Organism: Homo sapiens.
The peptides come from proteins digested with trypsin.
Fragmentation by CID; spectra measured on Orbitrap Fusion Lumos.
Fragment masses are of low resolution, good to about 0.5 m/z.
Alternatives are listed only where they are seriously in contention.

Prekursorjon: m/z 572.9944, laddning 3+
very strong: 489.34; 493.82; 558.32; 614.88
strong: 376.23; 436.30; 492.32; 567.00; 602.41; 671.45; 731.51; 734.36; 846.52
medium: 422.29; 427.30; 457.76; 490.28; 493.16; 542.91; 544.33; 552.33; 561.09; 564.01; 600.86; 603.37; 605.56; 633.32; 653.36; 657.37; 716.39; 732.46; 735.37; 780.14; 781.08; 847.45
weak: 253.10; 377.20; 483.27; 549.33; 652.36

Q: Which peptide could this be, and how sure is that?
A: (tmt)-AAGGFTHDELLK(tmt)
Conf.: 0.99

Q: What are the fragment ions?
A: b9²⁺ at 558.32; b10²⁺ at 614.88; b8²⁺ at 493.82; y2 at 489.34; y1 at 376.23; y3 at 602.41; b6 at 734.36; y5 at 846.52; y4 at 731.51; b11²⁺ at 671.45; parent-H2O³⁺ at 567.00; y6²⁺ at 492.32; b7²⁺ at 436.30; b5 at 633.32; b6-H2O at 716.39; y2 isotope at 490.28; y5 isotope at 847.45; y4 isotope at 732.46; y7²⁺ at 542.91; b6 isotope at 735.37; y3 isotope at 603.37; y1 isotope at 377.20; y6-H2O²⁺ at 483.27

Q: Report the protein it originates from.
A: Ribosomal RNA processing protein 1 homolog A (RRP1, P56182), residues 43 to 54.